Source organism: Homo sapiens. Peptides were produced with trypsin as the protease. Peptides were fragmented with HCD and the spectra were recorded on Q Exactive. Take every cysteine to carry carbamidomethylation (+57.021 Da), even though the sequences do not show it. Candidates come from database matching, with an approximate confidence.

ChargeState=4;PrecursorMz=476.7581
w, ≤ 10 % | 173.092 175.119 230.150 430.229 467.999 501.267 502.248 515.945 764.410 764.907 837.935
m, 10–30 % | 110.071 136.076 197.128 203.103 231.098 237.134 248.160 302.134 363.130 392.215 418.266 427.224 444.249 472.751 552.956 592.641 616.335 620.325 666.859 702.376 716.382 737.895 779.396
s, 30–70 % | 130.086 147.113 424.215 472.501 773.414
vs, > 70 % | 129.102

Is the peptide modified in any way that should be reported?
Yes: deamidation on N14.

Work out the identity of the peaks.
147.113 (y1+) | 248.160 (y2+) | 418.266 (y4+) | 620.325 (y6+) | 616.335 (y11++) | 666.859 (y12++) | 702.376 (y13++) | 737.895 (y14++) | 773.414 (y15++) | 515.945 (y15+++) | 837.935 (y16++) | 592.641 (y17+++) | 230.150 (b2+) | 430.229 (b4+) | 501.267 (b5+) | 779.396 (b15++) | 552.956 (b16+++) | 129.102 (y1-H2O+) | 130.086 (y1-NH3+) | 764.410 (y15-H2O++) | 764.907 (y15-NH3++) | 472.501 (precursor-NH3++++) | 173.092 (int AT) | 203.103 (int TT) | 231.098 (int TE) | 302.134 (int TEA) | 472.751 (precursor-NH3++++ 13C)

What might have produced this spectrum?
KTEAAATTRKPESN(+0.98)AVTK
Match confidence: 98%

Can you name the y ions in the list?
y1, y2, y4, y6, y11, y12, y13, y14, y15, y16 and y17.

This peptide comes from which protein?
Microtubule-associated protein 4 (MAP4, P27816), residues 959 to 976.